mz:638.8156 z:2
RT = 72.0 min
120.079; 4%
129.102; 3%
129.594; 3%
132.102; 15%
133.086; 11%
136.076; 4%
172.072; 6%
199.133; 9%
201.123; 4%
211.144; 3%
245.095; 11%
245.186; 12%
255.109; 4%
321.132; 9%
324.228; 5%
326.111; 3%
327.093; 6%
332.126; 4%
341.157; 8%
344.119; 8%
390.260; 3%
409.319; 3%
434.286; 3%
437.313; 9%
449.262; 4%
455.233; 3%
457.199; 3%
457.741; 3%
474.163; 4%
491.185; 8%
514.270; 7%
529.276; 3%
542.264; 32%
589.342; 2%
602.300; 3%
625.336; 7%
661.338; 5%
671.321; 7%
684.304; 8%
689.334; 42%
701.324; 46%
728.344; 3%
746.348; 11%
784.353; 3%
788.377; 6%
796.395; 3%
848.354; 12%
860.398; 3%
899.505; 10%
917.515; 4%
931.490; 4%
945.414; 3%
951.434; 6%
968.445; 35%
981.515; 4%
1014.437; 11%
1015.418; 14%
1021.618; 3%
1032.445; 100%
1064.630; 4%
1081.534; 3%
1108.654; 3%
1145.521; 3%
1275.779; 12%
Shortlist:
1. SPM[Oxidation]PLFGNGDIL, very high, 99%
Modifications: oxidation on M3
Calculated monoisotopic mass: 1275.6169 Da
Cleavages seen: 7 of 11
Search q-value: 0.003
Protein's organism: Homo sapiens
Order not fixed by the main ion series: S1-M3, P4-L5, G9-D10
Marked peaks: {"y1": 132.102, "y2": 245.186, "b3": 332.126, "b5": 542.264, "b6": 689.334, "b7": 746.348, "b8": 860.398, "b10": 1032.445, "b11": 1145.521, "b6-CH4SO": 625.336, "b6-H2O": 671.321, "b7-H2O": 728.344, "b8-CH4SO": 796.395, "b10-CH4SO": 968.445, "b10-H2O": 1014.437, "b10-NH3": 1015.418, "b11-CH4SO": 1081.534, "a5": 514.270, "a6": 661.338, "int(GN)": 172.072, "int(PL)": 211.144, "int(PM[Oxidation])": 245.095, "int(GNGD)": 344.119, "int(PM[Oxidation]PL)": 455.233, "int(PLFGN)": 529.276, "int(PM[Oxidation]PLF)": 602.300, "imm. F": 120.079}

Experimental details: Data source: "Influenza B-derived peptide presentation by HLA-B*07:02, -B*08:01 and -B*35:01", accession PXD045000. Derived from Homo sapiens. Take into account that no protease digestion was applied to these peptides. The instrument in this experiment was Q Exactive.